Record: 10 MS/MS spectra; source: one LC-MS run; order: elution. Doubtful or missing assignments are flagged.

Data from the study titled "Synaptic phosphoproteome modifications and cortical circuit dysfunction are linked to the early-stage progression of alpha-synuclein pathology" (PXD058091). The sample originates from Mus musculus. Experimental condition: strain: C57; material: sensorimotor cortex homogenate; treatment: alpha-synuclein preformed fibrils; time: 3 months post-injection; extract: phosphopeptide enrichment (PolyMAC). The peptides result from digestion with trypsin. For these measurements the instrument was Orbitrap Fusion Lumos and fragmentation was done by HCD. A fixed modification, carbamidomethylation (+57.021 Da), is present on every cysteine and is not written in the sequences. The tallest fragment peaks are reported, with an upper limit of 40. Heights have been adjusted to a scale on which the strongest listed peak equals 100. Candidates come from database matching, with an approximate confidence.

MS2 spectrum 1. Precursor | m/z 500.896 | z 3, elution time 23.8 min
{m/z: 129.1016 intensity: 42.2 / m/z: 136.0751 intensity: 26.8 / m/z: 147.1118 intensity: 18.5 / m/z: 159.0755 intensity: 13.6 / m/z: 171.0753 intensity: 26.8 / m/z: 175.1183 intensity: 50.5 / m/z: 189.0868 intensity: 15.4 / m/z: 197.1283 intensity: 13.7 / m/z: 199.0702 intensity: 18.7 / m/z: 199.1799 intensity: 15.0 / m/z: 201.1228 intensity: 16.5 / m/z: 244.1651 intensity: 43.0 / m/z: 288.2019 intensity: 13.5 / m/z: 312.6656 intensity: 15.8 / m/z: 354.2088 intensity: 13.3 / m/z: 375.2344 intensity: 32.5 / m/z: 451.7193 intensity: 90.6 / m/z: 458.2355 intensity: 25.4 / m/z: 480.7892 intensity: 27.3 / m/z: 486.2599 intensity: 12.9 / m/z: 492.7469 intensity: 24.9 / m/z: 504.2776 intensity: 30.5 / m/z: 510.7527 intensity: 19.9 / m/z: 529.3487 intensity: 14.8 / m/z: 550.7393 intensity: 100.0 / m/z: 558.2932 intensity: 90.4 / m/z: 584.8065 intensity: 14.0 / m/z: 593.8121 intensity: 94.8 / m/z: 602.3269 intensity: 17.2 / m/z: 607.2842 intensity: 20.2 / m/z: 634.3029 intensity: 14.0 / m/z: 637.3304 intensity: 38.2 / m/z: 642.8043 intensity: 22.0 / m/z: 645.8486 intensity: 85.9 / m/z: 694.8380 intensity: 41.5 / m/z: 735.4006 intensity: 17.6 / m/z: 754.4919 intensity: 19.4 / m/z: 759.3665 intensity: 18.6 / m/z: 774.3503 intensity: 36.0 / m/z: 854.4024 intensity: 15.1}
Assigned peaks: {"y1 +R": 175.12, "y2 +L": 288.20, "y3 +S": 375.23, "y4 +E": 504.28, "y9(2+)": 550.74, "y10(2+) +L": 607.28, "y11(2+) +A": 642.80, "y4-18": 486.26, "y7-98": 759.37, "y8-98(2+)": 458.24, "y10-98(2+)": 558.29, "y11-98(2+)": 593.81, "y12-98(2+)": 637.33, "b2-18": 199.07, "a2": 189.09, "internal SA": 159.08, "internal LS": 201.12}
Peptide call: ESALSRAS(ph)DESLR
Estimated probability: 0.95
Other possibilities: n/a

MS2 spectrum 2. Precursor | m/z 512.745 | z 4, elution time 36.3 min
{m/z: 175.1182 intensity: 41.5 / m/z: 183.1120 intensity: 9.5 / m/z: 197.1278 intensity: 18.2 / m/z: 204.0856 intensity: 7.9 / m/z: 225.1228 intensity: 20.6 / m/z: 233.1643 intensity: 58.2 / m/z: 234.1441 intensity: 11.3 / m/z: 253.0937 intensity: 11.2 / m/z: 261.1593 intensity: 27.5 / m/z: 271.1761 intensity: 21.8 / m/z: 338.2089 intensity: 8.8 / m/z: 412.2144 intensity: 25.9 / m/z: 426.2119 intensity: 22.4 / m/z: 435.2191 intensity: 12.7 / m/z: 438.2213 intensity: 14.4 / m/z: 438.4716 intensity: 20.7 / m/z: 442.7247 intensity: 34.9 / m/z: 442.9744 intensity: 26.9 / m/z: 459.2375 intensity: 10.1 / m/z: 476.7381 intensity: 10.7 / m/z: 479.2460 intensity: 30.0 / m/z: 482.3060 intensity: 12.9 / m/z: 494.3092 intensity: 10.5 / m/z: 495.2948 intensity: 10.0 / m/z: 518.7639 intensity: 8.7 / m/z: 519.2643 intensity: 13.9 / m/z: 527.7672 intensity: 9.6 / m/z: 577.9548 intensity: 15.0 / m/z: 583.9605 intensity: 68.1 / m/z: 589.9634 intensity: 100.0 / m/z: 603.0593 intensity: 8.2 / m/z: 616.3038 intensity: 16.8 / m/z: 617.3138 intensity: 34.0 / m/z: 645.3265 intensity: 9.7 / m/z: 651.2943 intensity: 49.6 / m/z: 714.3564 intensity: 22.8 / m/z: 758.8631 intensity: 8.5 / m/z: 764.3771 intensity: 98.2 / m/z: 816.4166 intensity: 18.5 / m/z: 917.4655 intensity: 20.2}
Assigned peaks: {"y2 +SK": 234.14, "y5 +SGT": 479.25, "y6 +H": 616.30, "y8 +SL": 816.42, "y9 +T": 917.47, "y9(2+)": 459.24, "y10(2+) +H": 527.77, "y10-18(2+)": 518.76, "b2-18": 183.11}
Peptide call: SLPDRT(ph)PFHTSLHSGTSK
Estimated probability: 0.50
Other possibilities: S(ph)LPDRTPFHTSLHSGTSK, 0.40
Too few site-determining ions to place the modification firmly.

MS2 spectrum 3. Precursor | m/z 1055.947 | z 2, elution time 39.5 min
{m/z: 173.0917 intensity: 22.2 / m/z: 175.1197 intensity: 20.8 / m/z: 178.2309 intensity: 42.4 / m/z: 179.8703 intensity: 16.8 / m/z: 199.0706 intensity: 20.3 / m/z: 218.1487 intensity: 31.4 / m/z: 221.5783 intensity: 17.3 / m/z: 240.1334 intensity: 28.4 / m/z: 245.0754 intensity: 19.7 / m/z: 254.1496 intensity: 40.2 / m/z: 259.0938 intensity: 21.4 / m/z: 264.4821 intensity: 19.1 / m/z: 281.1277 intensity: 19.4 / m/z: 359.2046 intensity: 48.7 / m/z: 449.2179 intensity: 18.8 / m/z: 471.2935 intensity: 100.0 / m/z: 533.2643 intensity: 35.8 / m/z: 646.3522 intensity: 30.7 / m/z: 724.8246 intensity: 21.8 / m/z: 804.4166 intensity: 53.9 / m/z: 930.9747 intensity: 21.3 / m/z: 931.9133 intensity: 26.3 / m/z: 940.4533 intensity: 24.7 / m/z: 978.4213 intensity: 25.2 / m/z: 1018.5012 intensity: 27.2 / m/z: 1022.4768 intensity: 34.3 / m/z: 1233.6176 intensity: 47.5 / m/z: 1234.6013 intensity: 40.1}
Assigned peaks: {"y1 +R": 175.12, "y3 +PS": 359.20, "y5 +SS": 533.26, "y6 +L": 646.35, "y8 +AS": 804.42, "y10 +DV": 1018.50, "y12 +SQ": 1233.62, "b2-17": 199.07}
Peptide call: QSS(ph)VTS(ph)QSQDVASLSSPSR
Estimated probability: 0.25
Other possibilities: QSSVT(ph)S(ph)QSQDVASLSSPSR, 0.20; QSS(ph)VT(ph)SQSQDVASLSSPSR, 0.20; QS(ph)SVT(ph)SQSQDVASLSSPSR, 0.10
Too few site-determining ions to place the modification firmly.

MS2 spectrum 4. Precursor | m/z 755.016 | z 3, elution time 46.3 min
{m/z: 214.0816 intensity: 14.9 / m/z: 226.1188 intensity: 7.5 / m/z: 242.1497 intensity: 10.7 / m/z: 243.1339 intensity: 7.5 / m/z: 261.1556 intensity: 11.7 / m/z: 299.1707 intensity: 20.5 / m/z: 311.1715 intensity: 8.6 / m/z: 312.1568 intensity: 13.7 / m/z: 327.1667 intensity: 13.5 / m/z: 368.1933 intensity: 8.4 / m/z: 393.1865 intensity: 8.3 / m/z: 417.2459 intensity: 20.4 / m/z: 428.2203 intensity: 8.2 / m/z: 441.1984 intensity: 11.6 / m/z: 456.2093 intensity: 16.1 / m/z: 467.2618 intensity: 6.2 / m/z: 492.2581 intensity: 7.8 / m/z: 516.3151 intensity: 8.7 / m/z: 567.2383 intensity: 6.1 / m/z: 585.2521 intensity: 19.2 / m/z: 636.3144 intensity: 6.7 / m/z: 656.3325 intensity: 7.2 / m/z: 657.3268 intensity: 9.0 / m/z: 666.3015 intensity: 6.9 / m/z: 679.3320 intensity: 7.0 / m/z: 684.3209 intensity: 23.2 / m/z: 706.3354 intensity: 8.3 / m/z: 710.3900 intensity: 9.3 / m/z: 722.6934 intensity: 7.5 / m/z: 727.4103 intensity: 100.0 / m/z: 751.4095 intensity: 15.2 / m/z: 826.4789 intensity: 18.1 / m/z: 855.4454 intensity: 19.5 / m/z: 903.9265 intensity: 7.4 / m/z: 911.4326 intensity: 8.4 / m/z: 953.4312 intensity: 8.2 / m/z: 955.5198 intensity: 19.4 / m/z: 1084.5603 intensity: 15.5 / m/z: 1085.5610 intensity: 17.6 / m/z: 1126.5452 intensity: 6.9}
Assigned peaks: {"y7": 751.41, "y8 +C": 911.43, "y10 +SQ": 1126.55, "b7": 953.43, "y2-18": 242.15, "y2-17": 243.13, "b5-18(2+)": 311.17, "b7-98": 855.45, "b7-98(2+)": 428.22, "b16-98(2+)": 903.93}
Peptide call: KRQPEFS(ph)PSSQCPSAHVQL
Estimated probability: 0.85
Other possibilities: n/a

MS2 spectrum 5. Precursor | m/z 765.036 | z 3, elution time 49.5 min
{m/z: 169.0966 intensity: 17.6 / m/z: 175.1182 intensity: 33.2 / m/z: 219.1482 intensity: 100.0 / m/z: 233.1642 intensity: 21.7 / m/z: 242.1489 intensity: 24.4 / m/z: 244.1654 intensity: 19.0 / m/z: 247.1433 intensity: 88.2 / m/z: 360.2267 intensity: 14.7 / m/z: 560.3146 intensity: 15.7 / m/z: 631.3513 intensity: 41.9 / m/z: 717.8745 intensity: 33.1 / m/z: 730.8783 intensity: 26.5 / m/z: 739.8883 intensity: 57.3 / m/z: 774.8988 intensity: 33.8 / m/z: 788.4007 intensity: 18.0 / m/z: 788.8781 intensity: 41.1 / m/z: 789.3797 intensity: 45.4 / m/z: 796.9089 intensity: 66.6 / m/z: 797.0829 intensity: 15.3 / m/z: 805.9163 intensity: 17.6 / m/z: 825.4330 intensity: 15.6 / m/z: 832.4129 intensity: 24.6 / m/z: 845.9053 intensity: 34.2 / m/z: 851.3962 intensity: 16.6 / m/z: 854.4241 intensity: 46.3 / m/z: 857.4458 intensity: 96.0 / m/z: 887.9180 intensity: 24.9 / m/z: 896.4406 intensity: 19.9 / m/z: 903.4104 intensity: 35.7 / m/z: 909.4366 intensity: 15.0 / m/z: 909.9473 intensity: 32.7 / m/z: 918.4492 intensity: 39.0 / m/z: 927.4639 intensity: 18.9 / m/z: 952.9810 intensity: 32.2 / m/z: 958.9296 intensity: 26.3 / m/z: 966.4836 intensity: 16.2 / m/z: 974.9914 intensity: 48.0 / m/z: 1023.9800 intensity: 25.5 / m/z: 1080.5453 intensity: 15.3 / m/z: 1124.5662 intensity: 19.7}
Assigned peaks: {"y1 +R": 175.12, "y5": 560.31, "y6 +A": 631.35, "y8 +PE": 857.45, "y14(2+)": 788.88, "y15(2+) +N": 845.91, "y16(2+) +D": 903.41, "y18(2+) +LQ": 1023.98, "b2 +VF": 247.14, "b3 +L": 360.23, "y11-98": 1124.57, "y14-98(2+)": 739.89, "y15-98(2+)": 796.91, "y16-98(2+)": 854.42, "y17-98(2+)": 918.45, "y17-17(2+)": 958.93, "y18-98(2+)": 974.99, "a2": 219.15, "internal LQ": 242.15, "y14(2+)+i": 789.38}
Peptide call: VFLQDNPTRPTS(ph)PEAGNTLR
Estimated probability: 0.85
Other possibilities: VFLQDNPTRPT(ph)SPEAGNTLR, 0.10
Too few site-determining ions to place the modification firmly.

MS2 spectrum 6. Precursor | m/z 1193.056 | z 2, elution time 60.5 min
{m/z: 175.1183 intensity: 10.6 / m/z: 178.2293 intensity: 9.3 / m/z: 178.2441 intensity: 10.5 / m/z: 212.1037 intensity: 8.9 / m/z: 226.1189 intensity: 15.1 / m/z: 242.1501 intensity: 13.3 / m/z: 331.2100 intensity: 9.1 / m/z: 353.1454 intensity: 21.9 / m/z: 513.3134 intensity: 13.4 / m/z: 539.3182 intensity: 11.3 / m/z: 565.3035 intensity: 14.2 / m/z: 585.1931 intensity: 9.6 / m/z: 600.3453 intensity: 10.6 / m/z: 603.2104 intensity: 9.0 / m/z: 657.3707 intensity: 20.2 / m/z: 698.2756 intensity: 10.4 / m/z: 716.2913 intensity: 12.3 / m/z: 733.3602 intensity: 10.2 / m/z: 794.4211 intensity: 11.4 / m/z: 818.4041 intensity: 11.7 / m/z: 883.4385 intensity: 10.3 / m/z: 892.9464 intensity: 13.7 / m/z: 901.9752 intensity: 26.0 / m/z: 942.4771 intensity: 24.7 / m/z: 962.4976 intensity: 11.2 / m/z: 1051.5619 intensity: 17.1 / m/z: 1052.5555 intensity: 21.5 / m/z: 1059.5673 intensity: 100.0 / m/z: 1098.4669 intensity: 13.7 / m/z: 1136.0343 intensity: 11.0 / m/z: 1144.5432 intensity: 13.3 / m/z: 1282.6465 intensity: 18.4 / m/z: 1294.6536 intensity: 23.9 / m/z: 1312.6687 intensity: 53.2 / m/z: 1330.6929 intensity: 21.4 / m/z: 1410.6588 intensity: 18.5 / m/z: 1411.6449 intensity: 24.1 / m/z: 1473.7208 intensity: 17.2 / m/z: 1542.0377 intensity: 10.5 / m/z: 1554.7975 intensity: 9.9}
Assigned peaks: {"y1 +R": 175.12, "y4 +PQL": 513.31, "y5 +S": 600.35, "y6 +G": 657.37, "y7 +H": 794.42, "y9 +PA": 962.50, "y10 +P": 1059.57, "y13 +PSS(ph)": 1410.66, "y13-98": 1312.67, "b6-18": 603.21, "b7-18": 716.29}
Peptide call: EADMSSIQIPSS(ph)PPAHGSPQLR
Estimated probability: 0.85
Other possibilities: EADMSSIQIPS(ph)SPPAHGSPQLR, 0.05
Too few site-determining ions to place the modification firmly.

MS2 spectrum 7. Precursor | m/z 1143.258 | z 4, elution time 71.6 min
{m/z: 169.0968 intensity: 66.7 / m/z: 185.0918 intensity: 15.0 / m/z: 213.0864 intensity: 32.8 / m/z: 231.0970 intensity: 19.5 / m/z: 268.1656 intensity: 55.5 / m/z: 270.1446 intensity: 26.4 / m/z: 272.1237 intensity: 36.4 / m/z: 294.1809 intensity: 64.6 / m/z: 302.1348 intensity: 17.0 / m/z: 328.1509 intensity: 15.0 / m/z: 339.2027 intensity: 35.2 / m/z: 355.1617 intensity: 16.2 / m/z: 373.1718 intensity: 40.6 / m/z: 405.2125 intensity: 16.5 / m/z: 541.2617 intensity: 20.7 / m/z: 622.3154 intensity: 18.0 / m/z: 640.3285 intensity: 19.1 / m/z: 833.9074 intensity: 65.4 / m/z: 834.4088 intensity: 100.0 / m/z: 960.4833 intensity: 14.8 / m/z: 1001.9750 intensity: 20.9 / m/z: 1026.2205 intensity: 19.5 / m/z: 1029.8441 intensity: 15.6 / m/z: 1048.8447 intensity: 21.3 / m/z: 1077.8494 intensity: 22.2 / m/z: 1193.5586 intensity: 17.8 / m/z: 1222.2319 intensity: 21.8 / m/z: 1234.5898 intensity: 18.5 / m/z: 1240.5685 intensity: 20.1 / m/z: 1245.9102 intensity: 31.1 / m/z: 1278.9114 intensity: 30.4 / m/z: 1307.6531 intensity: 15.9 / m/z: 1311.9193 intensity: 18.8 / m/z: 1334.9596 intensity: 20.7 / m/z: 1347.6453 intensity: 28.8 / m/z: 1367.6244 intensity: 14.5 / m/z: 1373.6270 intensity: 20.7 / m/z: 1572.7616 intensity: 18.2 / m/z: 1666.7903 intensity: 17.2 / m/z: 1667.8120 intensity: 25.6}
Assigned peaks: {"y2 +FK": 294.18, "y14(2+)": 833.91, "b3 +AAE": 272.12, "b4 +T": 373.17, "b6 +PA": 541.26, "b7 +V": 640.33, "y3-18": 405.21, "b4-18": 355.16, "b7-18": 622.32, "internal PAV": 268.17, "internal TPA": 270.14, "internal AET": 302.13, "internal ETP": 328.15, "internal PAVA": 339.20, "y14(2+)+i": 834.41}
Peptide call: AAETPAVASCWSGPQVS(ph)PEHKELSHS(ph)PPRENSFESSLEFK
Estimated probability: 0.20
Other possibilities: AAETPAVASCWSGPQVS(ph)PEHKELS(ph)HSPPRENSFESSLEFK, 0.10; AAETPAVASCWS(ph)GPQVS(ph)PEHKELSHSPPRENSFESSLEFK, 0.05
Too few site-determining ions to place the modification firmly.

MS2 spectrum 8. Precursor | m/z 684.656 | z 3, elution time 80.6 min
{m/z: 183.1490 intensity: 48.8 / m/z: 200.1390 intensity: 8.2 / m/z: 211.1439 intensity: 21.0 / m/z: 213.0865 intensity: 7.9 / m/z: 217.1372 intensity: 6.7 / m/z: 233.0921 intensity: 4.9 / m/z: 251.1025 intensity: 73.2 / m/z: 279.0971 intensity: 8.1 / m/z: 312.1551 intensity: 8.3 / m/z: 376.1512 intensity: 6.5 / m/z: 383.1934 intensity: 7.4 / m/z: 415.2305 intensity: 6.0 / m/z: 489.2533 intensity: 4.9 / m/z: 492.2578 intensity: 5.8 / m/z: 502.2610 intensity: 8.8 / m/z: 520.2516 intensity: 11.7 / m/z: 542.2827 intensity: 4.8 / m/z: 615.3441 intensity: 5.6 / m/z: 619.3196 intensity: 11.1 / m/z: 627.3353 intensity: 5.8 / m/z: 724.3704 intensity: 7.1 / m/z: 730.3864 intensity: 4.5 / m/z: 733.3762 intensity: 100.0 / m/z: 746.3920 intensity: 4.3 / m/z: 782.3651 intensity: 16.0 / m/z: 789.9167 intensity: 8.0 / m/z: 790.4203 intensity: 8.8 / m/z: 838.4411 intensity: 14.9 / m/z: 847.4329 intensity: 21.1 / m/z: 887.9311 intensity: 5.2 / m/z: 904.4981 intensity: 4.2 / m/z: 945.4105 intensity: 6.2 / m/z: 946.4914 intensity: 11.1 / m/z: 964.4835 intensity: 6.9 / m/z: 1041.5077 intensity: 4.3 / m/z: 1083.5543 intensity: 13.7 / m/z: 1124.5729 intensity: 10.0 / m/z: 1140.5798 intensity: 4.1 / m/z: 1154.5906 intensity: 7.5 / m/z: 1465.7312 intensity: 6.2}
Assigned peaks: {"y8": 945.41, "y14(2+)": 782.37, "b2 +DY": 279.10, "b3 +P": 376.15, "y4-98": 415.23, "y5-98": 502.26, "y6-98": 615.34, "y7-98": 746.39, "y8-98": 847.43, "y9-98": 946.49, "y10-98": 1083.55, "y10-98(2+)": 542.28, "y11-98": 1154.59, "y12-98(2+)": 627.34, "y14-98": 1465.73, "y14-98(2+)": 733.38, "y15-98(2+)": 789.92, "y16-98(2+)": 838.44, "a2": 251.10, "internal PL-28": 183.15, "internal PL": 211.14, "internal PD": 213.09, "internal PDV": 312.16, "internal PDVA": 383.19, "internal PDVAH": 520.25, "internal PDVAHV": 619.32, "y15-98(2+)+i": 790.42}
Peptide call: DYPLPDVAHVTMLSAS(ph)QK
Estimated probability: 0.80
Other possibilities: DYPLPDVAHVTMLS(ph)ASQK, 0.15
Too few site-determining ions to place the modification firmly.

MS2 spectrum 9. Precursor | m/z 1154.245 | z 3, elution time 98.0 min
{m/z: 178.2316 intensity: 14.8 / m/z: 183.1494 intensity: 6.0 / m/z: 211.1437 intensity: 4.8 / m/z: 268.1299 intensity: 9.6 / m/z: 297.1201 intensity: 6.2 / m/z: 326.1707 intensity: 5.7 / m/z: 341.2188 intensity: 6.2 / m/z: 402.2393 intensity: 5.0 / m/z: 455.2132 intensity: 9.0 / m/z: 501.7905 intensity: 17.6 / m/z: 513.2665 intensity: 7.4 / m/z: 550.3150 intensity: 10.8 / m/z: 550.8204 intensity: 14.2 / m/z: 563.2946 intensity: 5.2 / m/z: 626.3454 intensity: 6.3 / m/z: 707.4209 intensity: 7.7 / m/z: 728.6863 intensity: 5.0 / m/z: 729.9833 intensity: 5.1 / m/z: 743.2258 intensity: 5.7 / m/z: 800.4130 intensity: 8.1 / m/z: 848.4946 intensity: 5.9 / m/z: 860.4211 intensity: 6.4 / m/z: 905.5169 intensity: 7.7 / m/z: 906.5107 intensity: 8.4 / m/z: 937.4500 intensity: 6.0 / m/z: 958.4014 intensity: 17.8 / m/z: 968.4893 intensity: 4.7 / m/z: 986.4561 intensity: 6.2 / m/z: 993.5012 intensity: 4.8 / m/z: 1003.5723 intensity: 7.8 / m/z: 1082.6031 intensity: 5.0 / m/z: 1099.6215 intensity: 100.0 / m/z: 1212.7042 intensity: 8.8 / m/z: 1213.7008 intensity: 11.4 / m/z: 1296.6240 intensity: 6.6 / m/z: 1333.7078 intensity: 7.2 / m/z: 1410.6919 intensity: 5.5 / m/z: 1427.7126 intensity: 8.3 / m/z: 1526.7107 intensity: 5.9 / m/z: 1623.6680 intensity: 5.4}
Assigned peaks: {"y7": 707.42, "y9 +PT": 905.52, "y10(2+) +P": 501.79, "y11 +P": 1099.62, "y11(2+)": 550.32, "y12 +L": 1212.70, "b14": 1623.67, "y11-17": 1082.60, "b6-98": 563.29, "b9-98": 958.40, "internal LP-28": 183.15, "internal LP": 211.14, "internal PLD": 326.17, "internal VQL": 341.22, "internal PLDE": 455.21, "internal PSTVQ": 513.27, "internal PSTVQL": 626.35, "y11(2+)+i": 550.82, "y12+i": 1213.70}
Peptide call: HGLS(ph)SVDS(ph)LPLDELPSTVQLLPPPTPVPAPAR
Estimated probability: 0.45
Other possibilities: HGLSS(ph)VDS(ph)LPLDELPSTVQLLPPPTPVPAPAR, 0.35
Too few site-determining ions to place the modification firmly.

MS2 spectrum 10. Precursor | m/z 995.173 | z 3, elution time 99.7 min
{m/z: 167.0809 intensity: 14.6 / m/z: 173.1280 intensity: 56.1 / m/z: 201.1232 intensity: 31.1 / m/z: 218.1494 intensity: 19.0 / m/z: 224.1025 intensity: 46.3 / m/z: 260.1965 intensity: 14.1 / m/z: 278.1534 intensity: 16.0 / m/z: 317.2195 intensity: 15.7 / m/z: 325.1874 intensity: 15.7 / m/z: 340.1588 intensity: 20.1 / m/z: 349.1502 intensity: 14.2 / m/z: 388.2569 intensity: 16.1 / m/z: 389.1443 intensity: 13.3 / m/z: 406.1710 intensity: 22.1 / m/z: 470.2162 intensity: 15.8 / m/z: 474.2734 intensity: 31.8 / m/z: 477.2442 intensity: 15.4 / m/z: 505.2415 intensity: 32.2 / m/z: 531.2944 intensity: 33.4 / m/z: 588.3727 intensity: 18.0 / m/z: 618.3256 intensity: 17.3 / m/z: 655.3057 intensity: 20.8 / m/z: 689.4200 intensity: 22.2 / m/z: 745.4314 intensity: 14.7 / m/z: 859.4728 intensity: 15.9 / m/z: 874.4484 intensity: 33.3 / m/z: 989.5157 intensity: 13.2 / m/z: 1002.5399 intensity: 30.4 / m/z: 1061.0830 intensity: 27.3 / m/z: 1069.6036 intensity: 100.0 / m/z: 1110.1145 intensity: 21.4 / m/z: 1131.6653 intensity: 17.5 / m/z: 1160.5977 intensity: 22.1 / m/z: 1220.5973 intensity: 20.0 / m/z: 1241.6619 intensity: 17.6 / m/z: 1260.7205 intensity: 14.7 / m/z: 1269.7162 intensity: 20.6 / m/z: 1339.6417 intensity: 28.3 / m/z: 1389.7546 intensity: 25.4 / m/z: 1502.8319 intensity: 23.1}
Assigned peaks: {"y2 +LK": 260.20, "y3 +Q": 388.26, "y5 +SI": 588.37, "y6 +T": 689.42, "y10": 1131.67, "y11 +E": 1260.72, "y12 +E": 1389.75, "y13 +L": 1502.83, "y19(2+)": 1110.11, "precursor-17(3+)": 989.52}
Peptide call: AGS(ph)PGSEVVTLQQFLEESNKLTSIQLK
Estimated probability: 0.70
Other possibilities: AGSPGS(ph)EVVTLQQFLEESNKLTSIQLK, 0.20
Too few site-determining ions to place the modification firmly.